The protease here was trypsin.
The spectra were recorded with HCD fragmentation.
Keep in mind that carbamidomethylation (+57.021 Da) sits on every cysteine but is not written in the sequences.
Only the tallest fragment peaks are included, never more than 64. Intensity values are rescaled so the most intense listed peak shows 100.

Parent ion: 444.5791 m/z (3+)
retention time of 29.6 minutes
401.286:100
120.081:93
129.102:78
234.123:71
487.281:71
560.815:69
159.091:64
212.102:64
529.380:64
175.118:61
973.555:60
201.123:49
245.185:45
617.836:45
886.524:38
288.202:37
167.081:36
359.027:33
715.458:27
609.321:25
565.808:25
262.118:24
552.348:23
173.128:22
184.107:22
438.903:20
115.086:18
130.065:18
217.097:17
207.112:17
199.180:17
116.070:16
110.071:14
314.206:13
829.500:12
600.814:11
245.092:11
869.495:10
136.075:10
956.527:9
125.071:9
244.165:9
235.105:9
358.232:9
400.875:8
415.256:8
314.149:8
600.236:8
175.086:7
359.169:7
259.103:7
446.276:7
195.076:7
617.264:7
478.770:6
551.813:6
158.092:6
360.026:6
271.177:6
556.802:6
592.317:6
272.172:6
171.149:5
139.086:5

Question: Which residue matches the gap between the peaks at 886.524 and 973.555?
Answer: A difference of 87.031 is observed; it matches serine (S), residue mass 87.032.

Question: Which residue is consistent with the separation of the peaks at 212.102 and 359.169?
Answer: Observed difference: 147.067. Matching residue: phenylalanine (F). Residue mass: 147.068.

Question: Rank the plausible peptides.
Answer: PNFSGNWKIIR [almost certain, 99%]

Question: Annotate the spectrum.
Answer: 175.118 is y(1) | 288.202 is y(2) | 401.286 is y(3) | 529.380 is y(4) | 715.458 is y(5) | 358.232 is y(5)^2 | 829.500 is y(6) | 415.256 is y(6)^2 | 886.524 is y(7) | 973.555 is y(8) | 487.281 is y(8)^2 | 560.815 is y(9)^2 | 617.836 is y(10)^2 | 212.102 is b(2) | 359.169 is b(3) | 617.264 is b(6) | 158.092 is y(1)-NH3 | 271.177 is y(2)-NH3 | 869.495 is y(7)-NH3 | 956.527 is y(8)-NH3 | 478.770 is y(8)-NH3^2 | 551.813 is y(9)-H2O^2 | 609.321 is y(10)-NH3^2 | 195.076 is b(2)-NH3 | 600.236 is b(6)-NH3 | 184.107 is a(2) | 438.903 is parent-NH3^3 | 207.112 is FS-CO internal | 217.097 is FS-H2O internal | 234.123 is NF-CO internal | 235.105 is FS internal | 259.103 is SGN internal | 262.118 is NF internal | 120.081 is Imm-F | 159.091 is Imm-W

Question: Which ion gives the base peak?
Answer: The peak at m/z 401.286 comes from y(3), that is, the last 3 residues (IIR), charge 1+.

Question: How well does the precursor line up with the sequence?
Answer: Calculated m/z 444.5788 implies an error of +0.6 ppm.